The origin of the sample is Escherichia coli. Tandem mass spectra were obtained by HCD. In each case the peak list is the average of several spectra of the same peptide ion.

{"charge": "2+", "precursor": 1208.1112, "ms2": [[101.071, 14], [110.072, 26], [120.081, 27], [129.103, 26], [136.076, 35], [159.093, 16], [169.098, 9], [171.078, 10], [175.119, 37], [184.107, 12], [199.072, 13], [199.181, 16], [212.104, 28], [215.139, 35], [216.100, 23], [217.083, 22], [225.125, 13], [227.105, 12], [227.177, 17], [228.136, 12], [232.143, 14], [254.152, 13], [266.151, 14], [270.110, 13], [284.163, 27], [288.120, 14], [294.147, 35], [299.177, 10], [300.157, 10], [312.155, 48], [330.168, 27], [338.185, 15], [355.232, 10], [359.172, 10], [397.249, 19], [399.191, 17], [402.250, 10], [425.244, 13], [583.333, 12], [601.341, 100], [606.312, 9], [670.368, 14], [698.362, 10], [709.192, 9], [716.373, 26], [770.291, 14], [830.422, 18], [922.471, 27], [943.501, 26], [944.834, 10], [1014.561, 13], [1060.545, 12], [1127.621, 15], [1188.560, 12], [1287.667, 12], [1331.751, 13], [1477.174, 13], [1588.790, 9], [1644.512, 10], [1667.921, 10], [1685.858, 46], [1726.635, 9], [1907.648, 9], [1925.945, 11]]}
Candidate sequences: {"EISLSEAPNFAEAIINN(+0.98)QIQGR": "85%", "something else": "15%"}
Mods: deamidation on N17
Calculated monoisotopic mass: 2414.2078 Da
Share of listed intensity explained: 44%
Cleavages seen: 10 of 21
Matched peaks: 101.07 = Imm-Q, 120.08 = Imm-F, 175.12 = y1, 215.14 = a2, 225.13 = b2-H2O, 232.14 = y2, 270.11 = int. SEA-H2O, 288.12 = int. SEA, 299.18 = int. IQG, 312.16 = b3-H2O, 330.17 = b3, 359.17 = int. PNF, 425.24 = b4-H2O, 601.34 = y5, 716.37 = y6, 830.42 = y7, 943.50 = y8, 1127.62 = y10, 1588.79 = y14, 1685.86 = y15, 1925.95 = b18-NH3